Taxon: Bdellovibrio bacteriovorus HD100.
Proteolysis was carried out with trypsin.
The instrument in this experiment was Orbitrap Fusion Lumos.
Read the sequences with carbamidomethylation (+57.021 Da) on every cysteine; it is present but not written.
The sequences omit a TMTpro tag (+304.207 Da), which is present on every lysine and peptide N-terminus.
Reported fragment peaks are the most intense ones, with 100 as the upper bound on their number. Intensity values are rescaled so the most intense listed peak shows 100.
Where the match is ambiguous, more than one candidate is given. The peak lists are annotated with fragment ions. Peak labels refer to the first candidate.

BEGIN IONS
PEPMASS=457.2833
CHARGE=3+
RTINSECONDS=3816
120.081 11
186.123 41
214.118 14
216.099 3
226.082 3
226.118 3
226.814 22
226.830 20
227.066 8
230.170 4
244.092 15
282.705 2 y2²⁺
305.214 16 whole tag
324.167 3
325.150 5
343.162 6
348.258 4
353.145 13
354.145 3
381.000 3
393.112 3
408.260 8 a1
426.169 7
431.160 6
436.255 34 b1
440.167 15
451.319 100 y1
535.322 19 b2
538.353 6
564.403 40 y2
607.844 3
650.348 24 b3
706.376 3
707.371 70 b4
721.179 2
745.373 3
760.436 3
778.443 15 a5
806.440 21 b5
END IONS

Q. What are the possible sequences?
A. MVDGVIK 0.98

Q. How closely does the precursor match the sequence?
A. Error -1.1 ppm vs. calculated m/z 457.2838.

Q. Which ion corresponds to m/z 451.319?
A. Identity of m/z 451.319: y1 - the last residue (K), charge 1+.